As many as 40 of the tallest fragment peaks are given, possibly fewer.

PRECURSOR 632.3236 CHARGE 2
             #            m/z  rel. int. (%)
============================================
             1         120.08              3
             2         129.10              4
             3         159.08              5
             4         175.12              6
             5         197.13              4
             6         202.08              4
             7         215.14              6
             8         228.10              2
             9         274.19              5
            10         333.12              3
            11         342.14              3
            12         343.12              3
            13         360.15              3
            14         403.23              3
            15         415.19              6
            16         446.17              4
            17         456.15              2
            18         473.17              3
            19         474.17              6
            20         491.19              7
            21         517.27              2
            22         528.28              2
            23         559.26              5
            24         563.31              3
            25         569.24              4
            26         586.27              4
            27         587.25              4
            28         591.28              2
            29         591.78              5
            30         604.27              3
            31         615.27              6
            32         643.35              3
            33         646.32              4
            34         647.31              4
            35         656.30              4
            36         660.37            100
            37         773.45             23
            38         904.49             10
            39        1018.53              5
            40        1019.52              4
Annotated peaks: [(159.08, "b2+"), (175.12, "y1+"), (202.08, "internal-SN"), (228.10, "b3-H2O+"), (274.19, "y2+"), (333.12, "internal-SNM"), (342.14, "b4-H2O+"), (343.12, "b4-NH3+"), (360.15, "b4+"), (474.17, "b5-NH3+"), (491.19, "b5+"), (563.31, "y5+"), (586.27, "b6-H2O+"), (587.25, "b6-NH3+"), (604.27, "b6+"), (660.37, "y6+"), (773.45, "y7+"), (904.49, "y8+"), (1018.53, "y9+")]
Sequence: TGSNMLPSTTVR 99%
Formula: C51H90N16O19S
Precursor mass error: +3.0 ppm
Intensity explained: 71%
Protein match: 4-hydroxy-tetrahydrodipicolinate synthase (dapA, F0RF94)
Protein's organism: Cellulophaga lytica
Residues the ladder does not order: T1-G2, S8-T10

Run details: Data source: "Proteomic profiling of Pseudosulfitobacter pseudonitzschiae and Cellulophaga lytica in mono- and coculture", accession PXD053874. Species in the dataset: Cellulophaga lytica and Pseudosulfitobacter pseudonitzschiae. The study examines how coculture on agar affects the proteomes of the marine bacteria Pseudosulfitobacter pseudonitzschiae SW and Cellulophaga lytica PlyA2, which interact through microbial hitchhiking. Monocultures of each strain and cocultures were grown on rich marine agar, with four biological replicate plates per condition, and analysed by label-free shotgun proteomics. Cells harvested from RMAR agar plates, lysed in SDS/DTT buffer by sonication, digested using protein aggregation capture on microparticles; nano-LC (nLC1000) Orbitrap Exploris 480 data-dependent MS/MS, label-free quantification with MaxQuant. Conditions of this sample: material: cells from agar colonies; medium: RMAR agar (1.2% agar). The sample was digested using trypsin. Setup: Orbitrap Exploris 480, HCD.